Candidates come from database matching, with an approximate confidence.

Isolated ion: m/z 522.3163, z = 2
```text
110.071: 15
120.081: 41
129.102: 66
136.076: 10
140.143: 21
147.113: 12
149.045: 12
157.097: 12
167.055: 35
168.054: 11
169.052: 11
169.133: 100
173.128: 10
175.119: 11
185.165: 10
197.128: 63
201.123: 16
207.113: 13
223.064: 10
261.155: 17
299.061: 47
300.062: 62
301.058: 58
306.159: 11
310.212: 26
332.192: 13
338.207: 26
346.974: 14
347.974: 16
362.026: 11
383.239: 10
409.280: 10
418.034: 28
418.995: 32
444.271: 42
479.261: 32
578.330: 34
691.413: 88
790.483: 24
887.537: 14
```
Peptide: GVPVLVFANK (prob. 99%)
Modified residues: none; Elemental formula: C50H82N12O12; Theoretical neutral mass: 1042.6175 Da; Cleavages seen: 8 of 9; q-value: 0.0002; From protein: ADP-ribosylation factor-like protein 1 (A0A0F7SFW1); Residues: 124-133; Species: Phaffia rhodozyma; Neutral mass: 1042.618 Da
Explained peaks: y(1) +K at 147.113, y(2) +N at 261.155, y(3) +A at 332.192, y(4) +F at 479.261, y(5) +V at 578.330, y(6) +L at 691.413, y(7) +V at 790.483, y(8) +P at 887.537, y(8) 2+ at 444.271, b(2) +GV at 157.097, a(2) at 129.102, int. PVL at 310.212, int. VPVL at 409.280, F immonium at 120.081

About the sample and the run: Species sampled: Phaffia rhodozyma. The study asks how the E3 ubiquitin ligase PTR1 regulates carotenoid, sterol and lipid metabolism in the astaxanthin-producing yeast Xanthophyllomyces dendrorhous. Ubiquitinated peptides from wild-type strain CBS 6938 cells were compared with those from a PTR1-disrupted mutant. Sample conditions: strain: CBS 6938; genotype: wild type; material: cells; time: 12 h culture; extract: K-ε-GG ubiquitin remnant peptide enrichment. Proteolysis: trypsin. Fragmentation by HCD; spectra measured on Q Exactive HF-X.